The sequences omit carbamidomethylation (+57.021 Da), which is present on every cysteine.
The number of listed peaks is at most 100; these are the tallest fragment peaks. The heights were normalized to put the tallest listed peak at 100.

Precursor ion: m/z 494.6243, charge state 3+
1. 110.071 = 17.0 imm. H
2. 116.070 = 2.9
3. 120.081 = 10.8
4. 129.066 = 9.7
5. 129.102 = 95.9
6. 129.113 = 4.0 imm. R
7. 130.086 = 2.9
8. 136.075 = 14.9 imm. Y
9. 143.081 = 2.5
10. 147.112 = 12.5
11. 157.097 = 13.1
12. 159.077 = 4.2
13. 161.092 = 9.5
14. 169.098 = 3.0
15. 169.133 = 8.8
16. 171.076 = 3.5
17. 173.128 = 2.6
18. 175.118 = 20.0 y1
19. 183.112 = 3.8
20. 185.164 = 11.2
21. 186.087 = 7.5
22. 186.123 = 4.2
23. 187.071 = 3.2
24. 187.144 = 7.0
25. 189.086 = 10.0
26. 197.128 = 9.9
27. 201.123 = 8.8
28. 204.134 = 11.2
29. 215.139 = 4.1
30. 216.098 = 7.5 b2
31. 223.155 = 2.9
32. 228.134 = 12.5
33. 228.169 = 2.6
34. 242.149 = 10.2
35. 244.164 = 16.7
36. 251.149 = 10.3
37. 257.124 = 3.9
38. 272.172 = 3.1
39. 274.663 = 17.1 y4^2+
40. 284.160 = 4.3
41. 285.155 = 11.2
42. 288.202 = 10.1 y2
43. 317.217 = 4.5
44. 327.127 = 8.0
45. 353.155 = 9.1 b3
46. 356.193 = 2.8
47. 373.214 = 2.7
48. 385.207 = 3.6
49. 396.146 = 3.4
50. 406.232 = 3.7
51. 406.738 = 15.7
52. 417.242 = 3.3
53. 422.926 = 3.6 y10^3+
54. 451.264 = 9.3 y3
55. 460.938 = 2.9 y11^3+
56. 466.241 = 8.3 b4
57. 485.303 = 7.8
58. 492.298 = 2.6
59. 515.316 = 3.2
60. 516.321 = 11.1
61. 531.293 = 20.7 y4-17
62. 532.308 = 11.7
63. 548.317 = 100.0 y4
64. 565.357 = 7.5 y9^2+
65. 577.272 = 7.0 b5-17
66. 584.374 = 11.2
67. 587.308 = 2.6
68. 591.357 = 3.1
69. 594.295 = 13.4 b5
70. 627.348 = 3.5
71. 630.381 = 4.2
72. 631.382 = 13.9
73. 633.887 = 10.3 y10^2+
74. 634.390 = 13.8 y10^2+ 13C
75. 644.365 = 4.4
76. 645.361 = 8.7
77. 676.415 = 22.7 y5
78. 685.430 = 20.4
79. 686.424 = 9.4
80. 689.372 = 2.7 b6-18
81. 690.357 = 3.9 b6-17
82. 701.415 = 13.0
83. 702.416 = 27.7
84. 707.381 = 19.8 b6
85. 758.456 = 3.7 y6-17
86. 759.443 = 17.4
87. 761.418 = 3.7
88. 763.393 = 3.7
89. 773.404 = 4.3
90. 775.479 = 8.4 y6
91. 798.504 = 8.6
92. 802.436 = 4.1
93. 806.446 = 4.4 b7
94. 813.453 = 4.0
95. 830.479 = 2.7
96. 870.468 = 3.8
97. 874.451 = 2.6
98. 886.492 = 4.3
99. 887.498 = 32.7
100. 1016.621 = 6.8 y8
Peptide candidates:
1. TNHLQLVKPYLR	0.99
PTMs: none; Molecular formula: C68H112N20O17; Theoretical neutral mass: 1480.8514 Da; Intensity explained: 37%; Backbone bonds with an ion: 11 of 11; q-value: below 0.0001; Source protein: Clathrin heavy chain (100114717, A0A7M7LK07)

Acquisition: The material is from Nasonia vitripennis. Proteolysis was carried out with trypsin. The mass spectrometer was Q Exactive HF.